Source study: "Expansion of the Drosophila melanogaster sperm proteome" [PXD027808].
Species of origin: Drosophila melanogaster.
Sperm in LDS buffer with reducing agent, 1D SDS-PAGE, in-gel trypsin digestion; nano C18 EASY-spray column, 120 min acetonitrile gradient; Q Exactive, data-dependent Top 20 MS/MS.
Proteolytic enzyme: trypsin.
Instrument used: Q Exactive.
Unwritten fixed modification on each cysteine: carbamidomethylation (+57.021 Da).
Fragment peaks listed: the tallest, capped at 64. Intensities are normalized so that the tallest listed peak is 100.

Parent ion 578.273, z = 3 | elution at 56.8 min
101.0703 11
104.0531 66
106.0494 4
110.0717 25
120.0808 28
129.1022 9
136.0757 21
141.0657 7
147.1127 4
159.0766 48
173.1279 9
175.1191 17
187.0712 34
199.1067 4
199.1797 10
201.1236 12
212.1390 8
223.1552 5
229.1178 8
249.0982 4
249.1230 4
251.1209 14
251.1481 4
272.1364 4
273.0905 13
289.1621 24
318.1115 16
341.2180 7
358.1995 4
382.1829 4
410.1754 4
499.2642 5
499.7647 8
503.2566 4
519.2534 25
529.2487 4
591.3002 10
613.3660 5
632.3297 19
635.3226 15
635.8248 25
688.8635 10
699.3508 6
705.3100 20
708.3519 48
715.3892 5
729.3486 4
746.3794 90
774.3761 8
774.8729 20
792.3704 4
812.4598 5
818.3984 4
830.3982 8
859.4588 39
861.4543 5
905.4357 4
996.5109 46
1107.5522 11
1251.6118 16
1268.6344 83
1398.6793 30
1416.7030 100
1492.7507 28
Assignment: DAMFSGQHINITENR (prob. 99%)
Modifications: none | Share of listed intensity explained: 64% | Backbone bonds with an ion: 11 of 14 | Protein match: Glucose-6-phosphate isomerase (Pgi, P52029) | Location: 87-101 | Protein's organism: Drosophila melanogaster | Measured neutral mass: 1731.797 Da | Order not fixed by the main ion series: D1-A2, G6-Q7, T12-E13
Peak labels: 101.0703 imm Q | 104.0531 imm M | 110.0717 imm H | 120.0808 imm F | 159.0766 a2 | 175.1191 y1 | 187.0712 b2 | 223.1552 int. HI-CO | 251.1209 y4-H2O++ | 251.1481 int. HI | 272.1364 y2-NH3 | 289.1621 y2 | 318.1115 b3 | 341.2180 int. INI | 410.1754 int. SGQH | 519.2534 y4 | 591.3002 y10++ | 632.3297 y5 | 699.3508 y12-H2O++ | 708.3519 y12++ | 729.3486 y6-NH3 | 746.3794 y6 | 859.4588 y7 | 996.5109 y8 | 1107.5522 y9-NH3 | 1251.6118 y11-NH3 | 1268.6344 y11 | 1398.6793 y12-NH3